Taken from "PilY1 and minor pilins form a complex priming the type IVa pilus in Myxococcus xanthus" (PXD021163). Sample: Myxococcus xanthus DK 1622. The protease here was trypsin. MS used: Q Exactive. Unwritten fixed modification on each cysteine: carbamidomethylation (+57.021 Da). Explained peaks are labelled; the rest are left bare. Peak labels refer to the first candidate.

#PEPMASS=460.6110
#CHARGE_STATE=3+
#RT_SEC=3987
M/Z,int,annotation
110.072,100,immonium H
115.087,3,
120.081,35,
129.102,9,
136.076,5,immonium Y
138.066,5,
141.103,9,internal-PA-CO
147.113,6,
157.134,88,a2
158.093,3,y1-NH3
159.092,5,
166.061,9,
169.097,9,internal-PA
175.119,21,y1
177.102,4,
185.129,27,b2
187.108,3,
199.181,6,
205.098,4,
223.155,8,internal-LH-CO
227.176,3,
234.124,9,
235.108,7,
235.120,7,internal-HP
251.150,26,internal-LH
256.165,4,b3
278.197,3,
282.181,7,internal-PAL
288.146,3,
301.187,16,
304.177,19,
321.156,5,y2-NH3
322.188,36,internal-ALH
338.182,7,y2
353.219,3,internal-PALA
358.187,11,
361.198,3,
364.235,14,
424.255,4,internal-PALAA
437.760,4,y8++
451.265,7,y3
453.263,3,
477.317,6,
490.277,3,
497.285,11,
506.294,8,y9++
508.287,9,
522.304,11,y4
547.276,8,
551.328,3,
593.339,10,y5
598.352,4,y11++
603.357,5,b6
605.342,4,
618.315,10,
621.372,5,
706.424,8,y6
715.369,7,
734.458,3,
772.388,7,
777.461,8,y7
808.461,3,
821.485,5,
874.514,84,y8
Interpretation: ALALHPALAALYR [99%]
Molecular formula: C65H106N18O15
Cleavages seen: 11 of 12
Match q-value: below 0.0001
From protein: Aromatic amino acid hydroxylase, biopterin-dependent (MXAN_5127, Q1D242)
Observed mass: 1378.811 Da
Order taken from the database: A1-L2
Probable second peptide in the scan: FGPAWWR/2 at m/z 460.23, with b2 205.098, y2 361.198, y3 547.276, y4 618.315, y5 715.369, y6 772.388